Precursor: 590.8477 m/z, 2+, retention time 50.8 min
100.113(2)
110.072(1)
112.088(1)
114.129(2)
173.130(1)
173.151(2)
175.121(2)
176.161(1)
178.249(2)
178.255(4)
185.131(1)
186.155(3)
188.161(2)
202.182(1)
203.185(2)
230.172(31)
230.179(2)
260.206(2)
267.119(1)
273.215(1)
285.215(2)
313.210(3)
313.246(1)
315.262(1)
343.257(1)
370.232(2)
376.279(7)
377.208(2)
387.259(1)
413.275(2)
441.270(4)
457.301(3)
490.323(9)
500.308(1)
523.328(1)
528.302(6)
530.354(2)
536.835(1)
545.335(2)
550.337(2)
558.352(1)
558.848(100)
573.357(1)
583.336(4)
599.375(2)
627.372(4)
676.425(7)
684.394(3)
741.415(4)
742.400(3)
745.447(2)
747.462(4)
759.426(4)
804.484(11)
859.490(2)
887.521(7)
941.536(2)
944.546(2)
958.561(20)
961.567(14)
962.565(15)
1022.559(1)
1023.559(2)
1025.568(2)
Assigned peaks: 230.172 (tag ion), 370.232 (b2-CH4SO+), 376.279 (y1+), 377.208 (b1+), 441.270 (b3-CH4SO+), 490.323 (y2+), 528.302 (b4-CH4SO+), 558.848 (precursor-CH4SO++), 627.372 (b5-CH4SO+), 676.425 (y4+), 741.415 (b6-CH4SO+), 747.462 (y5+), 804.484 (y6+)
Sequences that fit:
* [TMT6plex]-M[Oxidation]GASVNK[TMT6plex] (90%)
Modifications: a TMT 6/10/11-plex tag on the N-terminus, oxidation on M1 and a TMT 6/10/11-plex tag on K7 | Formula: C44[13C]8H91N11[15N]2O15S | Monoisotopic mass: 1179.6687 Da | Precursor error: +10.2 ppm | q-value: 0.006 | From protein: 2-C-methyl-D-erythritol 4-phosphate cytidylyltransferase (ispD, B8G1T8) | Residues: 17-23 | Species: Desulfitobacterium hafniense

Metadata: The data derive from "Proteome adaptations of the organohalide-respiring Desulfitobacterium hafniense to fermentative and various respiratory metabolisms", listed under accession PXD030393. Species of origin: Desulfitobacterium hafniense DCB-2. Recorded for this sample: strain: DCB-2; material: cells; extract: OFF-Gel peptide fraction; fraction: 12. Proteins were subjected to digestion with trypsin. Instrument: Orbitrap Fusion Lumos, HCD.